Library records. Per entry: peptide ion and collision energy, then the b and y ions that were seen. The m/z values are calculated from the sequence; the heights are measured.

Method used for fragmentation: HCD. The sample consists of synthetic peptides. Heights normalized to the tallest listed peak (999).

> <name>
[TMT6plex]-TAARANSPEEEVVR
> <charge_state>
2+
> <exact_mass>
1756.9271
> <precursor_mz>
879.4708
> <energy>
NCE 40
"m/z","Intensität","Zuordnung"
"175.119","999","y1"
"274.187","110","y2"
"331.218","220","b1"
"373.256","290","y3"
"402.255","170","b2"
"451.256","50","b7 2+"
"473.292","140","b3"
"502.298","260","y4"
"564.304","120","b9 2+"
"628.825","400","b10 2+"
"631.341","280","y5"
"678.847","50","y12 2+"
"693.347","889","b11 2+"
"714.365","70","y13 2+"
"742.881","340","b12 2+"
"792.415","120","b13 2+"
"814.473","70","b6"
"857.436","360","y7"
"901.505","50","b7"
"944.468","130","y8"
"1058.511","140","y9"
"1127.601","170","b9"
"1129.548","280","y10"
"1256.643","140","b10"
"1385.686","210","b11"
"1484.754","50","b12"
"1583.823","170","b13"

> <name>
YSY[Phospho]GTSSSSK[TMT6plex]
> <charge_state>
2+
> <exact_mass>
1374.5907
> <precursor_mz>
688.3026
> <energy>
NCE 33
"m/z","Intensität","Zuordnung"
"251.103","150","b2"
"376.276","220","y1"
"413.229","20","y6 2+"
"463.308","410","y2"
"494.132","230","b3"
"550.340","599","y3"
"551.154","180","b4"
"563.255","60","y8 2+"
"606.771","140","y9 2+"
"637.372","709","y4"
"652.201","70","b5"
"724.404","999","y5"
"825.452","320","y6"
"882.473","619","y7"
"1125.503","140","y8"
"1212.535","30","y9"

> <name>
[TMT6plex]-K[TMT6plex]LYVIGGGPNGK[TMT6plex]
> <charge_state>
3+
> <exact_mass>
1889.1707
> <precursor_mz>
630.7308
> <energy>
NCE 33
"m/z","Intensität","Zuordnung"
"294.218","50","b1 2+"
"322.700","320","y4 2+"
"350.760","130","b2 2+"
"351.211","110","y5 2+"
"376.276","70","y1"
"379.722","40","y6 2+"
"408.232","60","y7 2+"
"432.291","659","b3 2+"
"433.297","250","y2"
"464.774","60","y8 2+"
"481.826","999","b4 2+"
"514.309","10","y9 2+"
"538.368","709","b5 2+"
"547.340","120","y3"
"566.878","300","b6 2+"
"587.428","50","b1"
"595.389","240","b7 2+"
"623.900","390","b8 2+"
"644.393","250","y4"
"700.512","30","b2"
"701.414","110","y5"
"729.448","50","b10 2+"
"757.958","20","b11 2+"
"758.436","150","y6"
"815.457","440","y7"
"863.576","60","b3"
"928.541","170","y8"
"962.644","90","b4"
"1027.610","50","y9"
"1075.728","50","b5"
"1132.749","30","b6"
"1189.771","40","b7"
"1246.792","50","b8"
"1303.757","10","y11"

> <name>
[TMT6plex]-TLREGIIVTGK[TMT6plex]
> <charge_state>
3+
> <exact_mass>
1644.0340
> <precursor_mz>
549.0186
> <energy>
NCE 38
"m/z","Intensität","Zuordnung"
"300.705","105","b3 2+"
"376.276","105","y1"
"393.737","53","b5 2+"
"433.297","421","y2"
"450.279","158","b6 2+"
"506.821","315","b7 2+"
"534.345","999","y3"
"556.355","210","b8 2+"
"606.879","105","b9 2+"
"633.413","473","y4"
"635.390","53","b10 2+"
"899.551","105","b6"
"1012.635","53","b7"

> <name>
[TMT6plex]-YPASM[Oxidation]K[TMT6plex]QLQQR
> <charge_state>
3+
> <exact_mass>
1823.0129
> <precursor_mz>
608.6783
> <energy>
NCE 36
"m/z","Intensität","Zuordnung"
"175.119","363","y1"
"393.234","999","b1"
"515.322","91","y6 2+"
"561.323","91","b3"
"640.857","91","b7 2+"
"716.401","272","y10 2+"

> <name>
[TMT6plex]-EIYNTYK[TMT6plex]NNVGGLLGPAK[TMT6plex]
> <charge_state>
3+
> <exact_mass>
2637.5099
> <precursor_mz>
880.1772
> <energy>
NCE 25
"m/z","Intensität","Zuordnung"
"359.213","120","b1"
"376.276","140","y1"
"472.297","90","b2"
"544.366","350","y3"
"601.387","699","y4"
"635.360","50","b3"
"714.471","330","y5"
"742.911","90","b8 2+"
"749.403","30","b4"
"799.933","230","b9 2+"
"813.509","90","y12 2+"
"827.555","40","y6"
"849.467","759","b10 2+"
"850.451","90","b5"
"877.978","170","b11 2+"
"884.577","100","y7"
"906.488","170","b12 2+"
"941.598","420","y8"
"945.564","70","y14 2+"
"963.030","599","b13 2+"
"1002.586","110","y15 2+"
"1013.514","40","b6"
"1019.572","999","b14 2+"
"1040.667","80","y9"
"1048.083","549","b15 2+"
"1084.117","170","y16 2+"
"1132.128","110","b17 2+"
"1140.659","180","y17 2+"
"1154.709","60","y10"
"1268.752","60","y11"

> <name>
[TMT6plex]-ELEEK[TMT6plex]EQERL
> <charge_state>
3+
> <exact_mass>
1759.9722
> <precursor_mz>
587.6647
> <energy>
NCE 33
"m/z","Intensität","Zuordnung"
"132.102","250","y1"
"288.203","549","y2"
"359.213","649","b1"
"472.297","290","b2"
"516.306","669","y6 2+"
"545.304","639","y4"
"580.827","559","y7 2+"
"601.339","749","b3"
"608.845","999","b6 2+"
"645.349","260","y8 2+"
"672.874","549","b7 2+"
"701.891","430","y9 2+"
"730.382","370","b4"
"737.396","859","b8 2+"

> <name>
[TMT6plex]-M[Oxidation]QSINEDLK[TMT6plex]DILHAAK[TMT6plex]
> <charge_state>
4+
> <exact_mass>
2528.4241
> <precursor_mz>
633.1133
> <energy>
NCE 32
"m/z","Intensität","Zuordnung"
"328.208","874","y4 2+"
"376.276","250","y1"
"384.750","125","y5 2+"
"441.292","208","y6 2+"
"447.313","708","y2"
"489.653","166","y9 3+"
"518.350","999","y3"
"527.996","42","y10 3+"
"592.296","83","b3"
"655.409","416","y4"
"671.368","333","b13 3+"
"677.435","42","y8 2+"
"695.047","166","b14 3+"
"705.380","125","b4"
"718.726","42","b15 3+"
"767.421","83","b9 2+"
"768.493","83","y5"
"824.934","458","b10 2+"
"881.477","291","b11 2+"
"913.033","42","y12 2+"
"938.018","458","b12 2+"
"1063.493","42","b7"